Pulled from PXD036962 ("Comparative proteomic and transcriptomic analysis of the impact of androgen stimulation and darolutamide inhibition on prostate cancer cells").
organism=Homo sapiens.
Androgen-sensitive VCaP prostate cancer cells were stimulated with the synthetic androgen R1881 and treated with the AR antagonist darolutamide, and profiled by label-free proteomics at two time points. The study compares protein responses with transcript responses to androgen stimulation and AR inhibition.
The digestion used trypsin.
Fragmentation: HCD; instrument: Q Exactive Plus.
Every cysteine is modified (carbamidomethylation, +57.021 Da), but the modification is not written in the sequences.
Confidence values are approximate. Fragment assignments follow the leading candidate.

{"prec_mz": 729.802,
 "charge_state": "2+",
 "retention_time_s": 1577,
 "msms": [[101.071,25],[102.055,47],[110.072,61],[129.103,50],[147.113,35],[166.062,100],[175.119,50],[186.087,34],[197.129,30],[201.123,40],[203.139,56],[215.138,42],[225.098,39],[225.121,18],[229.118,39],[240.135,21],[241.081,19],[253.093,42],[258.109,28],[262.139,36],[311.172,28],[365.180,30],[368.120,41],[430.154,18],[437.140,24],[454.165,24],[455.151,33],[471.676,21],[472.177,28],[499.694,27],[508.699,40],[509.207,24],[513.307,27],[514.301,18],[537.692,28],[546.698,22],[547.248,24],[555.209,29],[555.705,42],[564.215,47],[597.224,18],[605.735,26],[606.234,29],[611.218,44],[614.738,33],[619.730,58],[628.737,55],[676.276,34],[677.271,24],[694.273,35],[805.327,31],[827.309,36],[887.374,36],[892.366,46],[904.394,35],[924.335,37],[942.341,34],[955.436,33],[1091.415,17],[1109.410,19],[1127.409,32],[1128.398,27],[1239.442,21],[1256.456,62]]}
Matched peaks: 203.139: y2 +IA | 166.062: b1 +[Formyl]-H | 253.093: b2 +S | 368.120: b3 +D | 455.151: b4 +S | 827.309: b7 +KED | 942.341: b8 +D | 471.676: b8(2+) | 564.215: b10(2+) +GQ | 1256.456: b11 +E | 628.737: b11(2+) | 437.140: b4-H2O | 694.273: b6-H2O | 924.335: b8-H2O | 1109.410: b10-H2O | 555.209: b10-H2O(2+) | 555.705: b10-NH3(2+) | 1239.442: b11-NH3 | 619.730: b11-H2O(2+) | 676.276: b12-H2O(2+) | 225.098: a2 | 186.087: GQ internal | 258.109: QE internal | 430.154: DGQE internal | 101.071: imm. Q | 102.055: imm. E | 110.072: imm. H
Assignment: [Formyl]-HSDSKEDDGQEIA (prob. 80%)
Measured neutral mass: 1457.589 Da